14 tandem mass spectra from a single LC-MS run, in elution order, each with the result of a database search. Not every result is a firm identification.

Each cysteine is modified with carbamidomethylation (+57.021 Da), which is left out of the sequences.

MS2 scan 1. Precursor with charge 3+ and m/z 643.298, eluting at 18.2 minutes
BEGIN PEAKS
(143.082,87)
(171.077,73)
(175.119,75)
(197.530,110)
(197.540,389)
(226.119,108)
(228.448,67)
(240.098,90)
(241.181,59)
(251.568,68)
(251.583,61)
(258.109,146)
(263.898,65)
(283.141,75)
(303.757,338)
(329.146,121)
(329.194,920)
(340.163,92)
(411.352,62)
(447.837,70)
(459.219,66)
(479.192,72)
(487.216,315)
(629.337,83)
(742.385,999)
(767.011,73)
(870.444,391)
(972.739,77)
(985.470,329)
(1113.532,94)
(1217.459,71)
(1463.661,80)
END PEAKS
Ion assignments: 175.12: y1 +R | 329.19: y3 +GP | 629.34: y6 +GKD | 742.39: y7 +P[Oxidation] | 870.44: y9 +GA | 985.47: y10 +D | 1113.53: y12 +GA | 487.22: b5 | 329.15: b7 2+ +P[Oxidation]G | 283.14: b3-H2O | 340.16: b4-H2O | 171.08: b4-NH3 2+ | 459.22: a5 | 240.10: int P[Oxidation]GS-H2O | 258.11: int P[Oxidation]GS
Leading candidate: GDKGEP[Oxidation]GSAGADGAP[Oxidation]GKDGPR
Confidence: possible, 40%
Alternative assignments: none in contention

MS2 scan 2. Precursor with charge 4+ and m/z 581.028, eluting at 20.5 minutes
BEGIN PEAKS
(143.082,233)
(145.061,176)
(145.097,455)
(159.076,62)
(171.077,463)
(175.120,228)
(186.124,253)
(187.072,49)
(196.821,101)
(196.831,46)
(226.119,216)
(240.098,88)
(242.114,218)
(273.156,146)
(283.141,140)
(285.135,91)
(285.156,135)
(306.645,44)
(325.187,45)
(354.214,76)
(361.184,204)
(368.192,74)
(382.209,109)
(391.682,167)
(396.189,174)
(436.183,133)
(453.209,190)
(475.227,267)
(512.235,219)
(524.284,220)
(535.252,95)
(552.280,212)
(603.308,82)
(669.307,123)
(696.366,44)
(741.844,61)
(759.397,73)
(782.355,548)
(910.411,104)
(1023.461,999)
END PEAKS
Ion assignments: 175.12: y1 +R | 361.18: y3 +GE | 475.23: y4 +N | 306.65: y5 2+ +H | 669.31: y6 +G | 782.36: y7 +P[Oxidation] | 391.68: y7 2+ | 285.14: y8 3+ +A | 910.41: y9 +G | 1023.46: y10 +P[Oxidation] | 512.24: y10 2+ | 145.06: b2 +GS | 240.10: b3-H2O | 143.08: int P[Oxidation]G-CO | 159.08: int GE-CO | 171.08: int P[Oxidation]G | 186.12: int KG | 187.07: int GE | 242.11: int P[Oxidation]Q | 273.16: int SGK | 285.16: int QGV
Leading candidate: GSP[Oxidation]GP[Oxidation]QGVKGESGKP[Oxidation]GAP[Oxidation]GHNGER
Confidence: unlikely, 35%
Alternative assignments: none in contention

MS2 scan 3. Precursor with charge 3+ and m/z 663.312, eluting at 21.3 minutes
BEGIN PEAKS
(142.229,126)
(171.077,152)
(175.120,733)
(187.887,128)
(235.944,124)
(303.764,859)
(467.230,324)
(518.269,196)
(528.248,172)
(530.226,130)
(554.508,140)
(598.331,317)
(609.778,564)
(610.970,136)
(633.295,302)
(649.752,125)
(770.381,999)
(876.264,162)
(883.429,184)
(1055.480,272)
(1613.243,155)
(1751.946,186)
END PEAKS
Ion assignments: 175.12: y1 +R | 518.27: y4 +SQQ | 633.30: y5 +D | 467.23: y8 2+ +SGR | 609.78: y11 2+ +P[Oxidation]GD | 598.33: b6 | 770.38: b8 +GD | 883.43: b9 +P[Oxidation] | 1055.48: b11 +GD | 528.25: b11 2+ | 171.08: int P[Oxidation]G
Leading candidate: GDVGIRGDP[Oxidation]GDSGRDSQQR
Confidence: possible, 40%
Alternative assignments: none in contention

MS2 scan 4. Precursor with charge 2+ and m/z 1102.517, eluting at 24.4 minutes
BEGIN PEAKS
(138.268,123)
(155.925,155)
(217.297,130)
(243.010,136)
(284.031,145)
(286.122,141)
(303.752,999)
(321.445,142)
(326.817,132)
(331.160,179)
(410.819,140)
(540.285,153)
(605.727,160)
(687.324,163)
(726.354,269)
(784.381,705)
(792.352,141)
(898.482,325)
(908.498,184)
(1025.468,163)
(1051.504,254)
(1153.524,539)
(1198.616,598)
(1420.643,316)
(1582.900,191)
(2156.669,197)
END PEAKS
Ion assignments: 687.32: y7 | 784.38: y8 +P | 1051.50: y11 +PP[Oxidation]G | 726.35: b8 | 1025.47: b11 +P[Oxidation]GE | 1153.52: b13 +AG | 1420.64: b16 +PP[Oxidation]G
Leading candidate: GETGPAGRP[Oxidation]GEAGPP[Oxidation]GPP[Oxidation]GP[Oxidation]AGEK
Confidence: unlikely, 30%
Alternative assignments: none in contention

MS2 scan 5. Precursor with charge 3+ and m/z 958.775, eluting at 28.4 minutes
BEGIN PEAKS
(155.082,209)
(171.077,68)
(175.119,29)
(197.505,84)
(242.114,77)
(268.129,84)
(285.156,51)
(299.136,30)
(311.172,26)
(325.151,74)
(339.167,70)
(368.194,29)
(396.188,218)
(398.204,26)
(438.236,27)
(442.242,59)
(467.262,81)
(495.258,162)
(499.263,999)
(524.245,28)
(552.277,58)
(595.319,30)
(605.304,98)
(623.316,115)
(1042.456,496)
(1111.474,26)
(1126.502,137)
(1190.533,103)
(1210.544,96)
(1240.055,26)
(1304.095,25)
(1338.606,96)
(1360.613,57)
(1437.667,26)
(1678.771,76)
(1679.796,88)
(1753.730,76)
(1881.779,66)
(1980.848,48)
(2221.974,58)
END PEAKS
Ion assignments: 175.12: y1 +R | 442.24: y4 +PP[Oxidation]G | 499.26: y5 +G | 1042.46: y11 | 1126.50: y24 2+ | 1190.53: y26 2+ +GA | 1240.06: y27 2+ +V | 1304.10: y29 2+ +GA | 1360.61: y30 2+ +P[Oxidation] | 155.08: b2 +GP | 268.13: b3 +P[Oxidation] | 325.15: b4 +G | 396.19: b5 +A | 495.26: b6 +V | 552.28: b7 +G | 623.32: b8 +A | 299.14: y6-NH3 2+ | 605.30: b8-H2O | 368.19: a5 | 467.26: a6 | 595.32: a8 | 171.08: int P[Oxidation]G | 242.11: int P[Oxidation]GA | 285.16: int GAVG | 339.17: int PP[Oxidation]GA | 398.20: int P[Oxidation]GAVG | 438.24: int PP[Oxidation]GAV
Leading candidate: GPP[Oxidation]GAVGAP[Oxidation]GVNGAP[Oxidation]GEAGRDGNP[Oxidation]GSDGPP[Oxidation]GR
Confidence: unlikely, 35%
Alternative assignments: none in contention

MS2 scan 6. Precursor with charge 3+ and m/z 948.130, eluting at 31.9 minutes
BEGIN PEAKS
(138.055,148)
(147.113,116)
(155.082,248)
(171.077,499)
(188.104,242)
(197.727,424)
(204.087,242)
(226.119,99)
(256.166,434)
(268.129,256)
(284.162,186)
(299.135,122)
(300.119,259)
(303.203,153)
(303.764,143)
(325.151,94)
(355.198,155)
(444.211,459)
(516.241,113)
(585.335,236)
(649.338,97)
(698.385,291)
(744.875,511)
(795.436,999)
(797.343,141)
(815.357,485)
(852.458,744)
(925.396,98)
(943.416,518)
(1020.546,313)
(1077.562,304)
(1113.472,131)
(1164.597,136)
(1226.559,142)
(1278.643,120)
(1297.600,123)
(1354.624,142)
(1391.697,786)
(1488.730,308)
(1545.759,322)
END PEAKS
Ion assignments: 147.11: y1 +K | 303.20: y3 +GV | 585.34: y6 +GPQ | 698.39: y7 +P[Oxidation] | 795.44: y8 +P | 852.46: y9 +G | 1020.55: y11 +PA | 1077.56: y12 +G | 1164.60: y13 +S | 1278.64: y15 +GG | 1391.70: y16 +P[Oxidation] | 299.14: b4 | 226.12: int GPA | 268.13: int GPP[Oxidation] | 284.16: int P[Oxidation]GI | 300.12: int P[Oxidation]GE | 325.15: int GPP[Oxidation]G | 355.20: int AP[Oxidation]GI | 444.21: int EKGE
Leading candidate: GAP[Oxidation]GEKGEGGAP[Oxidation]GIAGP[Oxidation]P[Oxidation]GGSGPAGPP[Oxidation]GPQGVK
Confidence: unlikely, 25%
Alternative assignments: none in contention

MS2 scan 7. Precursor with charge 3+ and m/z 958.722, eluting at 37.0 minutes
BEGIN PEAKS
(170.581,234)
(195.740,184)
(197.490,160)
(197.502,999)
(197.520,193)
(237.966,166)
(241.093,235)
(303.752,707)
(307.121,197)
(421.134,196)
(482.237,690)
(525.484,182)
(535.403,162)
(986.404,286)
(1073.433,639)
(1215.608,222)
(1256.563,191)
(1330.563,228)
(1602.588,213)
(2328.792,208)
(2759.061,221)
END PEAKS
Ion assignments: 482.24: y4 | 986.40: y8 | 1073.43: y9 +S | 1330.56: y12 +GSL | 241.09: b3-H2O
Leading candidate: GNSEACSPCHCSPVGSLSTQCDSYGR isolated at M+1
Confidence: possible, 60%
Alternative assignments: none in contention

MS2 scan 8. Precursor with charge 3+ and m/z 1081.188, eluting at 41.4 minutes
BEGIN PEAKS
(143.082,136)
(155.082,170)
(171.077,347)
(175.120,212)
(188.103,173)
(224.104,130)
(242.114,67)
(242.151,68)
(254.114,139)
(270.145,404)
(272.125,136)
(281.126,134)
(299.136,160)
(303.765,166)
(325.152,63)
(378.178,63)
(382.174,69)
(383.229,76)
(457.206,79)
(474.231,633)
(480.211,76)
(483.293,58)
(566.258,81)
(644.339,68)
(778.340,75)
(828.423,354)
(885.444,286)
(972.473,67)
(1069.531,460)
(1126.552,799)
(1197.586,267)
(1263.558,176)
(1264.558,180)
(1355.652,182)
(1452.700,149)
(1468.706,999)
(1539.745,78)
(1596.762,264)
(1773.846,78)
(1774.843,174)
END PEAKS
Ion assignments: 175.12: y1 +R | 474.23: y4 +P[Oxidation]GE | 644.34: y6 +GL | 828.42: y8 +PS | 885.44: y9 +G | 972.47: y10 +S | 1069.53: y11 +P | 1126.55: y12 +G | 1197.59: y13 +A | 1355.65: y15 +GT | 1468.71: y16 +P[Oxidation] | 1539.75: y17 +A | 1596.76: y18 +G | 155.08: b2 +GP | 242.11: b3 +S | 299.14: b4 +G | 566.26: b7 +PP[Oxidation]G | 778.34: b9 +PD | 1263.56: b14 | 1773.85: b20 | 457.21: y4-NH3 | 224.10: b3-H2O | 281.13: b4-H2O | 378.18: b5-H2O | 143.08: int P[Oxidation]G-CO | 171.08: int P[Oxidation]G | 242.15: int LGA | 254.11: int P[Oxidation]GT-H2O | 270.15: int P[Oxidation]GV | 272.13: int P[Oxidation]GT | 325.15: int GPP[Oxidation]G | 383.23: int P[Oxidation]GVL | 480.21: int PP[Oxidation]GPD | 1264.56: b14 13C
Leading candidate: GPSGPP[Oxidation]GPDGNKGEP[Oxidation]GVLGAP[Oxidation]GTAGPSGPSGLP[Oxidation]GER
Confidence: likely, 75%
Alternative assignments: none in contention

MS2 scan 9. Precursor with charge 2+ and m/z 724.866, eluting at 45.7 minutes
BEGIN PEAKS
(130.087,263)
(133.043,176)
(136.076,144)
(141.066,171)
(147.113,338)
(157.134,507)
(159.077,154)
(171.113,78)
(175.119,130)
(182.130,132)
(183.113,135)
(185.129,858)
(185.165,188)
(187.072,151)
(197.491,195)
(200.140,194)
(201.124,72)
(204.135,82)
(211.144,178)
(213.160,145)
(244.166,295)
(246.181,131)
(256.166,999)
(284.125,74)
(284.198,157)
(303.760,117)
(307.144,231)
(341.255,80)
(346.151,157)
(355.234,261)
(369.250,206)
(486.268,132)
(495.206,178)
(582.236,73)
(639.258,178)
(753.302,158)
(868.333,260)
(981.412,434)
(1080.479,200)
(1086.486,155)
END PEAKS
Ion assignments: 147.11: y1 +K | 307.14: y2 +C | 495.21: y4 +GM | 582.24: y5 +S | 639.26: y6 +G | 753.30: y7 +N | 868.33: y8 +D | 981.41: y9 +I | 1080.48: y10 +V | 185.13: b2 +IA | 256.17: b3 +A | 369.25: b4 +L | 130.09: y1-NH3 | 157.13: a2 | 341.26: a4 | 185.17: int LV-CO | 213.16: int LV | 284.20: int ALV | 355.23: int AALV | 133.04: imm C(cam)
Leading candidate: IAALVIDNGSGMCK
Confidence: confident, 99%
Alternative assignments: none in contention
Source protein: Actin-2 (ACTG1, F7A5E3)
Protein positions: 5-18
Taxon: Equus caballus

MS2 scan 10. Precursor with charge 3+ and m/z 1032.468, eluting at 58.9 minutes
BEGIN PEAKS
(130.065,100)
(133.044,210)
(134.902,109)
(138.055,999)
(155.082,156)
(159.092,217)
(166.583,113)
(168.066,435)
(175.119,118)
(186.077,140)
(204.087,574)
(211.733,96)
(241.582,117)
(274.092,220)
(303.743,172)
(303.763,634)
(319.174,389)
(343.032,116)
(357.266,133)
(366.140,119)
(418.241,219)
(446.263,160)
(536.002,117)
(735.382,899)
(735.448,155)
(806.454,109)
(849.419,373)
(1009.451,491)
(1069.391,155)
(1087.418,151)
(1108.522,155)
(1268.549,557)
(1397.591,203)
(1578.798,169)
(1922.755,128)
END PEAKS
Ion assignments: 175.12: y1 +R | 319.17: y3 +GS | 418.24: y4 +V | 735.38: y7 +PGY | 849.42: y8 +N | 1009.45: y9 +C | 1108.52: y10 +V | 1268.55: y11 +C | 1397.59: y12 +E | 1087.42: b9 | 155.08: int PG | 133.04: imm C(cam)
Leading candidate: QFASSCYQDPGTLQLECVCNPGYVGSR isolated at M+2
Confidence: probable, 90%
Alternative assignments: none in contention
Source protein: Laminin subunit beta-1 (LAMB1, A0A9L0TN67)
Protein positions: 991-1017
Taxon: Equus caballus

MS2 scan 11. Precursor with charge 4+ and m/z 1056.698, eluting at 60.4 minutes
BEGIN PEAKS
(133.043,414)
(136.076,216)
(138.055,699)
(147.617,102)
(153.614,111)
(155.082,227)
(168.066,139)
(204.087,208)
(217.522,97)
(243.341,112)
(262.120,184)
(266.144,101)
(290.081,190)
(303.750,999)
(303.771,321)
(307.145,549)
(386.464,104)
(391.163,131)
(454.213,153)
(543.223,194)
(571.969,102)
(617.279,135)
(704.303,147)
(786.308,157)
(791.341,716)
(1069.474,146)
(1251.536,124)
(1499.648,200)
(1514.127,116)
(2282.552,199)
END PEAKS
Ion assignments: 307.15: y2 +CK | 454.21: y3 +F | 617.28: y4 +Y | 704.30: y5 +S | 791.34: y6 +S | 262.12: b2 +FN | 391.16: b3 +E | 1251.54: b10 | 543.22: int PGICD | 133.04: imm C(cam) | 136.08: imm Y
Leading candidate: FNEVTQKCEDIDECSTIPGICDGGECTNTVSSYFCK isolated at M+3
Confidence: possible, 55%
Alternative assignments: none in contention

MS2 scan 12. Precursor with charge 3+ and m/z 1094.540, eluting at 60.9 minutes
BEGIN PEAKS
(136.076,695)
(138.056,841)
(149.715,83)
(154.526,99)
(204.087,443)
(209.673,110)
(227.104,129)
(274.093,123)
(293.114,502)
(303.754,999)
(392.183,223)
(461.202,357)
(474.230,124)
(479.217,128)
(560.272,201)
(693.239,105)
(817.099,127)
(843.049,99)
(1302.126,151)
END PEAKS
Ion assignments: 1302.13: y25 2+ | 293.11: b2 +YE | 392.18: b3 +V | 479.22: b4 +S | 461.20: b4-H2O | 560.27: b5-H2O | 227.10: int PE | 136.08: imm Y
Leading candidate: YEVSVVPEYFSGPGSPLTGNAATEEVRGNPR isolated at M+2
Confidence: possible, 60%
Alternative assignments: none in contention

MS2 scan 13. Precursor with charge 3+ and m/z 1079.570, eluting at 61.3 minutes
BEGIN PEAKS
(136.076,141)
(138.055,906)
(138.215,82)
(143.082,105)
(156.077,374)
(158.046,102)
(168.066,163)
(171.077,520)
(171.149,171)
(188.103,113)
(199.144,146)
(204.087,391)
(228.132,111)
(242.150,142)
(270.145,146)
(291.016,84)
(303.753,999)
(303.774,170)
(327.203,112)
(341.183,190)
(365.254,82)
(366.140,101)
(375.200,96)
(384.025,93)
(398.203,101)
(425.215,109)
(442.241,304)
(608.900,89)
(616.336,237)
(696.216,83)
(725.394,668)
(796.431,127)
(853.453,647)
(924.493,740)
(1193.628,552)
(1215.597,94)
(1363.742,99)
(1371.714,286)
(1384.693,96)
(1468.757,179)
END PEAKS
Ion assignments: 375.20: y3 +NNK | 188.10: y3 2+ | 616.34: y5 +LQ | 1371.71: y12 | 1468.76: y13 +P | 199.14: b2 +VV | 327.20: b3 +Q | 1215.60: b11 | 924.49: b17-NH3 2+ | 171.15: a2 | 341.18: int PKD
Leading candidate: VVQCSDLGLDKVPKDLPPDTTLLDLQNNK isolated at M+1
Confidence: probable, 90%
Alternative assignments: none in contention
Source protein: Decorin (DCN, O46542)
Protein positions: 65-93
Taxon: Equus caballus

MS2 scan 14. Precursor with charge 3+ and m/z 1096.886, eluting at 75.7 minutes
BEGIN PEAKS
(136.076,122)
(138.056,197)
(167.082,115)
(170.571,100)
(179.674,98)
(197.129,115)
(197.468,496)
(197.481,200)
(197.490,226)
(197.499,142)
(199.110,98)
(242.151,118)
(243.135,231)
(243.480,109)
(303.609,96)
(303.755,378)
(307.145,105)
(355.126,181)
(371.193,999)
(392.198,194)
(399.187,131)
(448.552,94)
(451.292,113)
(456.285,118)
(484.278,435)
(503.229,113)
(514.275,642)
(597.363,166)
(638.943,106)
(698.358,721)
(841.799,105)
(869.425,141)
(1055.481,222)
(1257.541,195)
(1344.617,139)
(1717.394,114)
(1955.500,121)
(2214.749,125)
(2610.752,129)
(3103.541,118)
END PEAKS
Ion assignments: 514.28: y5 | 698.36: y7 +PS | 869.43: y9 +GN | 1055.48: y11 +GE | 1257.54: y13 +SD | 243.14: b2 +LE | 371.19: b3 +Q | 484.28: b4 +L | 597.36: b5 +I | 456.29: a4 | 199.11: int TP | 242.15: int QL | 136.08: imm Y
Leading candidate: LEQLIPDTPYSVNIVALYSDGEGNPSPGQGR isolated at M+2
Confidence: probable, 90%
Alternative assignments: none in contention
Source protein: Collagen alpha-1(XII) chain (COL12A1, A0A3Q2HPX3)
Protein positions: 1993-2023
Taxon: Equus caballus

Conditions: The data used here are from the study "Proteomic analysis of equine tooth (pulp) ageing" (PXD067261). Source species: Equus caballus. Experimental condition: material: dental pulp of cheek tooth; extract: guanidine hydrochloride extract. Cleavage enzyme: trypsin. Mass spectrometer used: Q Exactive HF.